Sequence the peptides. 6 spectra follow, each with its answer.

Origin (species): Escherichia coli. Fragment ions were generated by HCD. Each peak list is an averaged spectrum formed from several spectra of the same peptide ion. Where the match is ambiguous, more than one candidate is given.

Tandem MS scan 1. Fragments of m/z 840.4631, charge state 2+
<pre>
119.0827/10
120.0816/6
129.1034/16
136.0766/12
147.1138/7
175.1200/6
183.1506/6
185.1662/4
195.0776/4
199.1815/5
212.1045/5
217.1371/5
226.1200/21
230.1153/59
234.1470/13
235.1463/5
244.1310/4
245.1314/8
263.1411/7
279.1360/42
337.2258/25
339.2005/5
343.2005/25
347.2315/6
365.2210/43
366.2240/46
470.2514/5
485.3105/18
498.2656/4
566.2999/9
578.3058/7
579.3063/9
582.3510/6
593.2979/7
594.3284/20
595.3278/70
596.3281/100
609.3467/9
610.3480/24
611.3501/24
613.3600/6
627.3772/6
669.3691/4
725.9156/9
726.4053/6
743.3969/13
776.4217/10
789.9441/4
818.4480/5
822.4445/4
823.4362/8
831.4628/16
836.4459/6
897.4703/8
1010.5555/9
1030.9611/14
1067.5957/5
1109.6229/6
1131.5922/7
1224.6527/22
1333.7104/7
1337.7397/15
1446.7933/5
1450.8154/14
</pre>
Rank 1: TQLIDVIAEKAELSK and a sodium ion in place of a proton (+21.982 Da), position not fixed by the fragments, probability 0.99
Source protein: DNA-binding protein HU-alpha (hupA, P0ACF0)
Organism: Escherichia coli
Ions assigned:
129.1034 → y1-H2O
147.1138 → y1
212.1045 → b2-H2O
230.1153 → b2
234.1470 → y2
235.1463 → y2 M+1
343.2005 → b3
347.2315 → y3
669.3691 → y12++
725.9156 → y13++
726.4053 → y13++ M+1
789.9441 → y14++
831.4628 → precursor-H2O++
897.4703 → y8
1010.5555 → y9
1109.6229 → y10
1224.6527 → y11
1333.7104 → b12
1337.7397 → y12
1446.7933 → b13
1450.8154 → y13

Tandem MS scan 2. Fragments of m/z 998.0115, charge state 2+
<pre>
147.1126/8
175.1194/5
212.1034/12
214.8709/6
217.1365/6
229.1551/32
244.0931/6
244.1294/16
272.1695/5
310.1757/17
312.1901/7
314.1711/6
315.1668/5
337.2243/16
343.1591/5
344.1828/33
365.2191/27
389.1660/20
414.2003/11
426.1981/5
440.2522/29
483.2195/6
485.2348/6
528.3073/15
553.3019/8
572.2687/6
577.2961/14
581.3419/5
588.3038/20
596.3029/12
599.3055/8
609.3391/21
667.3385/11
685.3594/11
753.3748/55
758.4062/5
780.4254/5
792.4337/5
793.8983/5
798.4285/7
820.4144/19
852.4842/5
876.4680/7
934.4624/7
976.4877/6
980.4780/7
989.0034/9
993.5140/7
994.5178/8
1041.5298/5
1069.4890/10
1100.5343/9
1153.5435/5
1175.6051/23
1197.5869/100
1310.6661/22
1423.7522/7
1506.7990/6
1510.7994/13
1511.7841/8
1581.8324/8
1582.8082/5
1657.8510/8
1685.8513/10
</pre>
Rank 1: AGDVAASLLPPAGQTASGVYK, carrying a sodium ion in place of a proton (+21.982 Da) at an undetermined site, probability 0.90
Ions assigned:
244.0931 → b3
244.1294 → int. SGV
315.1668 → a4
343.1591 → b4
414.2003 → b5
485.2348 → b6
572.2687 → b7
599.3055 → y12++
667.3385 → b8-H2O
685.3594 → b8
780.4254 → b9-H2O
798.4285 → b9
876.4680 → y18++
989.0034 → precursor-H2O++
1100.5343 → y11
1197.5869 → y12
1310.6661 → y13
1423.7522 → y14
1510.7994 → y15
1511.7841 → y15 M+1
1581.8324 → y16

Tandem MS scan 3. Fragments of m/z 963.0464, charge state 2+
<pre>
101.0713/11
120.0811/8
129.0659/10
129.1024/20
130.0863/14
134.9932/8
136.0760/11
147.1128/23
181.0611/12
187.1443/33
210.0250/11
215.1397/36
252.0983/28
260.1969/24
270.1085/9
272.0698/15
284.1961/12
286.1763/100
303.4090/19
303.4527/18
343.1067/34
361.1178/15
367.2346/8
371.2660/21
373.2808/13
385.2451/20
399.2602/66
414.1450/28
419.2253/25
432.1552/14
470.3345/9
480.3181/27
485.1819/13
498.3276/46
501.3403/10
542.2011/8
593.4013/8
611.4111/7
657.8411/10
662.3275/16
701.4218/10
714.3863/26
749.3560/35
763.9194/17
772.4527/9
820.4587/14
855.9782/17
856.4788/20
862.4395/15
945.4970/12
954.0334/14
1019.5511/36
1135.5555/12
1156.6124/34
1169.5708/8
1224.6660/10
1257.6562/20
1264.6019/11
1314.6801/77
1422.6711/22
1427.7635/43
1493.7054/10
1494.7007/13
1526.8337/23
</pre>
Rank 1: TIAIVIGTHGW[Trp->Kynurenin]AAEQLLK, probability 0.99
PTMs: oxidation to kynurenine on W11
Calculated mass: 1924.0782 Da
Intensity explained: 66%
Source protein: PTS system mannose-specific EIIAB component (manX, P69797)
Organism: Escherichia coli
Residues the ladder does not order: T1-I2, G10-W11, A13-E14
Ions assigned:
101.0713 → Q immonium
129.1024 → y1-H2O
130.0863 → y1-NH3
147.1128 → y1
187.1443 → a2
215.1397 → b2
260.1969 → y2
284.1961 → int. AIV
286.1763 → b3
371.2660 → a4
373.2808 → y3
399.2602 → b4
470.3345 → a5
480.3181 → b5-H2O
498.3276 → b5
501.3403 → y4
593.4013 → b6-H2O
611.4111 → b6
657.8411 → y12++
701.4218 → y6
714.3863 → y13++
763.9194 → y14++
772.4527 → y7
820.4587 → y15++
855.9782 → y16++
856.4788 → y16++ M+1
945.4970 → y8-NH3
954.0334 → precursor-H2O++
1019.5511 → y9
1156.6124 → y10
1224.6660 → b12
1257.6562 → y11
1314.6801 → y12
1427.7635 → y13
1526.8337 → y14

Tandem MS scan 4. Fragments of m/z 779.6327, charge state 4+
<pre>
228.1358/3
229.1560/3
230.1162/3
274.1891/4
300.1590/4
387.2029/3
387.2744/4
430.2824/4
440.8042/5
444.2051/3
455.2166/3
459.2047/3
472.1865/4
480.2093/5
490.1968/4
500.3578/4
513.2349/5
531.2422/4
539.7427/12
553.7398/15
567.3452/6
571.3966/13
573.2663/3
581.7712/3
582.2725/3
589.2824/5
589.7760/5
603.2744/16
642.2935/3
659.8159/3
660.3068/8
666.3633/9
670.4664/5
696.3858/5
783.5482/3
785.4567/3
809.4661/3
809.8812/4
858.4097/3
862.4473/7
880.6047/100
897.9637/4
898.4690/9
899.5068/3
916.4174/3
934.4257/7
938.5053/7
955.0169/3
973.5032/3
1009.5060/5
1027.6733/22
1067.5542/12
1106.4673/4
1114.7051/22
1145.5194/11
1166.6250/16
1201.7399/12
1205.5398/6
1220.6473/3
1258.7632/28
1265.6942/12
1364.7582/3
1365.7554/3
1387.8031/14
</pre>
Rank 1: TYDAHRD[Methylthio]GFVIAGGGGMVVVEELEHALAR, probability 0.90
PTMs: methylthio (MMTS) blocking on D7
Calculated mass: 3114.5015 Da
Intensity explained: 20%
Source protein: 3-oxoacyl-[acyl-carrier-protein] synthase 1 (fabB, P0A953)
Organism: Escherichia coli
Residues the ladder does not order: T1-I11, G13-M17, A26-R29
Ions assigned:
430.2824 → y4
567.3452 → y5
696.3858 → y6
809.4661 → y7
862.4473 → y17++
897.9637 → y18++
898.4690 → y18++ M+1
938.5053 → y8
1067.5542 → y9
1145.5194 → b22-NH3++
1166.6250 → y10
1265.6942 → y11
1364.7582 → y12
1365.7554 → y12 M+1

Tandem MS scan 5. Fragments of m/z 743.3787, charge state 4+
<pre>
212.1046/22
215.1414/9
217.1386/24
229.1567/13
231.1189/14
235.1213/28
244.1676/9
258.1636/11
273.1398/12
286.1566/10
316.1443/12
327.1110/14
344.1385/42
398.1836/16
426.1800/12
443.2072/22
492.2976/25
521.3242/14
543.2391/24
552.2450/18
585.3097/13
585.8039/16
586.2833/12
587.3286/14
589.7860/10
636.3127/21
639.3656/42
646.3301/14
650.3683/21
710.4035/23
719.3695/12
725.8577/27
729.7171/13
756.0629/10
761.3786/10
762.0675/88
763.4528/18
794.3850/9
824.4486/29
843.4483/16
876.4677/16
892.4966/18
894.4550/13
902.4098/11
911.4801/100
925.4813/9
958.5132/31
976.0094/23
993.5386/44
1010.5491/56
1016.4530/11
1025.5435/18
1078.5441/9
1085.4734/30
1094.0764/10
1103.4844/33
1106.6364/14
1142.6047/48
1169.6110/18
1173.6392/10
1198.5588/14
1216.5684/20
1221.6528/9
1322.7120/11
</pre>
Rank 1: [Carbamyl]-NWVMIPHVTHFDKTDITELEAFRK, probability 0.99
PTMs: carbamylation on the N-terminus
Calculated mass: 2969.4858 Da
Intensity explained: 37%
Source protein: Dihydrolipoyllysine-residue acetyltransferase component of pyruvate dehydrogenase complex (aceF, P06959)
Organism: Escherichia coli
Residues the ladder does not order: N1-W2, M4-I5, H10-K13, A21-K24
Ions assigned:
316.1443 → a2
327.1110 → b2-NH3
344.1385 → b2
426.1800 → b3-NH3
443.2072 → b3
521.3242 → y4
650.3683 → y5
719.3695 → int. PHVTHF
729.7171 → y18+++
762.0675 → y19+++
763.4528 → y6
843.4483 → y21+++
876.4677 → y22+++
892.4966 → y7
925.4813 → y15++
976.0094 → y16++
993.5386 → y8
1025.5435 → y17++
1094.0764 → y18++
1106.6364 → y9
1142.6047 → y19++
1221.6528 → y10
1322.7120 → y11

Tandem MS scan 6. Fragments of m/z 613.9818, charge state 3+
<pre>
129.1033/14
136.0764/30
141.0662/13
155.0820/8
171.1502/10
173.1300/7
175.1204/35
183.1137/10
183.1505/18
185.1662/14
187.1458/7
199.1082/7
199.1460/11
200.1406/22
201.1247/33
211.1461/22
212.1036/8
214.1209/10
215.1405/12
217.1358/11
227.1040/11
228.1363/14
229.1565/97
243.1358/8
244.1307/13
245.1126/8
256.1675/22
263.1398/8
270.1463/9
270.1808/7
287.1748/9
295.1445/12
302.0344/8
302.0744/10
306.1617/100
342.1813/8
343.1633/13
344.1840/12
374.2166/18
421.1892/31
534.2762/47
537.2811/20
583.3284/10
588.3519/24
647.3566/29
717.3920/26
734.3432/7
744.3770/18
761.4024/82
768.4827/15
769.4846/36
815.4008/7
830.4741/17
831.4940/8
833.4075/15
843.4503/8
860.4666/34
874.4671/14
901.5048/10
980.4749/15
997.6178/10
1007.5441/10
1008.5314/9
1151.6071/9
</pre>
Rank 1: VGVLSNDF[Deamidated]FVNLLDMR, probability 0.99
PTMs: deamidation on F8
Calculated mass: 1838.9237 Da
Intensity explained: 40%
Source protein: Catalase-peroxidase (katG, P13029)
Organism: Escherichia coli
Residues the ladder does not order: V1-V3, L4-F8
Ions assigned:
129.1033 → a2
175.1204 → y1
256.1675 → b3
270.1808 → int. GVL
306.1617 → y2
421.1892 → y3
534.2762 → y4
647.3566 → y5
744.3770 → y6-NH3
761.4024 → y6
815.4008 → b8-H2O
833.4075 → b8
843.4503 → y7-NH3
860.4666 → y7
980.4749 → b9
1007.5441 → y8
1008.5314 → y8 M+1